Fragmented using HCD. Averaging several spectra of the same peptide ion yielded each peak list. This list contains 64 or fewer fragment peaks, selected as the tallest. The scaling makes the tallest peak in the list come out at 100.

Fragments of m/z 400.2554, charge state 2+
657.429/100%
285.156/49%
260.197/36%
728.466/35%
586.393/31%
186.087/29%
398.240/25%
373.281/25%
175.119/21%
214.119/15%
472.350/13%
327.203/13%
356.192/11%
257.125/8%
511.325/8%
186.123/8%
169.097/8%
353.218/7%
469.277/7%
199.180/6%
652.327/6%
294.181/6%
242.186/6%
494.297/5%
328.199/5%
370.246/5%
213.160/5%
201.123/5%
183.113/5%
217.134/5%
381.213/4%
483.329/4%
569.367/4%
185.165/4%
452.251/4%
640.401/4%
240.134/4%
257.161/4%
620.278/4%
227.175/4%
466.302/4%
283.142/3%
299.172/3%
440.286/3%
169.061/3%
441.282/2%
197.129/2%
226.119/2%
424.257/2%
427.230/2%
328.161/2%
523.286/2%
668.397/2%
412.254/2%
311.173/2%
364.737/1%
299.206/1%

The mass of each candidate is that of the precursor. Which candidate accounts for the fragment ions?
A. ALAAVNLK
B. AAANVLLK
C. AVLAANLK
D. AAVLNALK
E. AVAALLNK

B

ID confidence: 0.99
Peak labels:
260.197 y2
373.281 y3
472.350 y4
586.393 y5
657.429 y6
728.466 y7
364.737 y7++
214.119 b3
328.161 b4
427.230 b5
242.186 y2-H2O
569.367 y5-NH3
640.401 y6-NH3
523.286 b6-NH3
186.123 a3
185.165 internal-VL-CO
186.087 internal-AN
199.180 internal-LL-CO
213.160 internal-VL
227.175 internal-LL
257.125 internal-AAN
285.156 internal-ANV
327.203 internal-NVL
356.192 internal-AANV
398.240 internal-ANVL
440.286 internal-NVLL